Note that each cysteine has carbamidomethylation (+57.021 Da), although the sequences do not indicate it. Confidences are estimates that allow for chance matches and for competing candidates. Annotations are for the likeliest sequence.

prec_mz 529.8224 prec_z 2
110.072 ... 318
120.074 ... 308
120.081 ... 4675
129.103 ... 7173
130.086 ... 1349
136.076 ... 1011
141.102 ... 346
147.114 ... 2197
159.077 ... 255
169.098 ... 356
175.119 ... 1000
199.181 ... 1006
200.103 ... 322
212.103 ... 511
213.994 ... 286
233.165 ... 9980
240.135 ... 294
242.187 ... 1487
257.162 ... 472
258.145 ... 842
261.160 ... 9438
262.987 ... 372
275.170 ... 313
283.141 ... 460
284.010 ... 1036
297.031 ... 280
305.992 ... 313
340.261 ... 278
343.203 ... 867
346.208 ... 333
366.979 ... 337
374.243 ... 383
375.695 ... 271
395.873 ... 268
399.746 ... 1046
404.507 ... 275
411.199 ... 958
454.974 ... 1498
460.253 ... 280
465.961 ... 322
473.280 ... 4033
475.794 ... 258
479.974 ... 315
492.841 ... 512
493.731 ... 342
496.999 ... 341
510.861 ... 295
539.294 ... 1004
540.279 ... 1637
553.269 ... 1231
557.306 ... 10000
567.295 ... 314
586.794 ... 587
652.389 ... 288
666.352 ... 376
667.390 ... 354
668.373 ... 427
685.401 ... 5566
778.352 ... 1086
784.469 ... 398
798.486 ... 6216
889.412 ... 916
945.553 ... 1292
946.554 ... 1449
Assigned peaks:
ion	m/z
immonium F	120.081
y1-18	129.103
y1-17	130.086
y1	147.114
internal AQ	200.103
internal PN	212.103
a2	233.165
internal IK	242.187
y2-18	257.162
y2-17	258.145
b2	261.160
y2	275.170
internal PNA	283.141
y6^2+	343.203
y3	346.208
b3	374.243
y7^2+	399.746
internal PNAQ	411.199
y4	460.253
y8^2+	473.280
y5-17	540.279
y5	557.306
y6-17	668.373
y6	685.401
b7	784.469
y7	798.486
y8	945.553
y8 13C	946.554
Proposed peptide: IFIKPNAQK
Confidence in the match: almost certain
Modifications: none; Elemental formula: C50H83N13O12; Error: +1.7 ppm; Intensity explained: 80%; Source protein: Exosome complex component 10 (EXOSC10, Q01780); Location: 202-210; Organism: Homo sapiens; Observed mass: 1057.630 Da

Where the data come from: Origin (species): Homo sapiens. The peptides result from digestion with trypsin. The data were collected using HCD fragmentation.